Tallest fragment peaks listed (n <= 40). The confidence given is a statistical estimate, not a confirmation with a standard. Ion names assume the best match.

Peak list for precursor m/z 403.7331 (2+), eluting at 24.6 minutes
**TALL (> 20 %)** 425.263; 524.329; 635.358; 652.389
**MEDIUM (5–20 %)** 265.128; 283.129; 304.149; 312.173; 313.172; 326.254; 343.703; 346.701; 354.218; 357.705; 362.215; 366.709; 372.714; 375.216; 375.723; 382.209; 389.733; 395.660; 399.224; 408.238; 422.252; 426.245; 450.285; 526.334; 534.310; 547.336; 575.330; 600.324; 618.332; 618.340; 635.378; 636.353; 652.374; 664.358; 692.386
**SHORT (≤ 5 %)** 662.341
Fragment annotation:
265.128 b3-H2O
312.173 y2
366.709 y6-NH3²⁺
382.209 b4
408.238 y3-NH3
425.263 y3
524.329 y4
575.330 int. PQVIH
635.358 y5-NH3
652.389 y5
ID: GPQVIHR
How sure: 95%
Modifications: none; Theoretical neutral mass: 805.4559 Da; Precursor mass error: -5.2 ppm; Explained intensity: 62%; Cleavage: one end was not made by the enzyme; Stretches of unproven order: G1-P2, H6-R7

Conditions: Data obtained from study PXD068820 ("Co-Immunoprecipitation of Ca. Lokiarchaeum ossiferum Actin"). Organism(s): Candidatus Lokiarchaeum ossiferum. Sample details: material: formaldehyde-crosslinked cell lysate; treatment: anti-Lokiactin antibody pull-down; extract: immunoprecipitation, on-bead digest. Digestion enzyme: trypsin. Run on timsTOF HT.